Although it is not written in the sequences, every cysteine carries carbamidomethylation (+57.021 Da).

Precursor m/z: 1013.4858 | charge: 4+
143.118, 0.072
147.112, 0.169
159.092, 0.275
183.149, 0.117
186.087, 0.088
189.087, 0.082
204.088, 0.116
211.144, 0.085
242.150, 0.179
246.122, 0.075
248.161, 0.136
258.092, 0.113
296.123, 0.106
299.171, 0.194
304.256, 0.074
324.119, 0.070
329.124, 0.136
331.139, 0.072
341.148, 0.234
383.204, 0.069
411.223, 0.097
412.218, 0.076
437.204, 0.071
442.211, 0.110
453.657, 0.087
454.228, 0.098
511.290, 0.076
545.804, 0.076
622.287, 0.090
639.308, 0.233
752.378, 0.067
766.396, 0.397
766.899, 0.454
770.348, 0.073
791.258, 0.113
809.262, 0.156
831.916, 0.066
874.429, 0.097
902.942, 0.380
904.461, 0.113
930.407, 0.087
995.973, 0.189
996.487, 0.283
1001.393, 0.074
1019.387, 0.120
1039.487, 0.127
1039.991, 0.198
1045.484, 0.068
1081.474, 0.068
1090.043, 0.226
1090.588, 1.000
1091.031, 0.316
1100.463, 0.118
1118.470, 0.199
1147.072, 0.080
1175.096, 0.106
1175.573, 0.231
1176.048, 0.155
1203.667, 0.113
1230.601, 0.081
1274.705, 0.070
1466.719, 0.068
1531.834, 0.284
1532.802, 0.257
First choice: TCSGDSGGPLVCNGVLQGITSWGSEPCALPERPSLYTK, probable, 90%
Modified residues: only the fixed ones
Precursor error: +5.4 ppm
Intensity explained: 48%
Cleavages seen: 13 of 37
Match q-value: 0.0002
Protein match: Prostate-specific antigen (KLK3, P07288)
Residues: 208-245
Cleavage: one end was not made by the enzyme
Order taken from the database: T1-Q17, G18-I19, S24-E25, P26-C27, P30-L35
What each peak is:
147.112: y1
159.092: immonium W
248.161: y2
299.171: int(LQG)
329.124: int(PCA)
331.139: int(SWG)
383.204: int(PER)
411.223: y3
442.211: int(PCAL)
545.804: y9++
766.396: y13++
766.899: y13++ isotope
874.429: y15++
902.942: y16++
995.973: y17++
1039.487: y18++
1039.991: y18++ isotope
1090.043: y19++
1090.588: y9
1175.096: y21++
1203.667: y10
1230.601: y22-NH3++
1274.705: y11

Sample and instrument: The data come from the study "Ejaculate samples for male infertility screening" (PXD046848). In terms of species, the sample is from Homo sapiens. The study compares the proteome of whole ejaculate with the proteomes of seminal plasma and spermatozoa separated from the same ejaculate. The aim is to judge whether ejaculate can serve as a simple specimen for protein markers of male fertility. Semen came from three healthy normozoospermic fertile donors; each fraction was measured by label-free shotgun proteomics with technical replicate injections. The sample: material: seminal plasma; clinical group: healthy normozoospermic fertile. The proteins had been digested by trypsin. Instrument for these spectra: Q Exactive HF.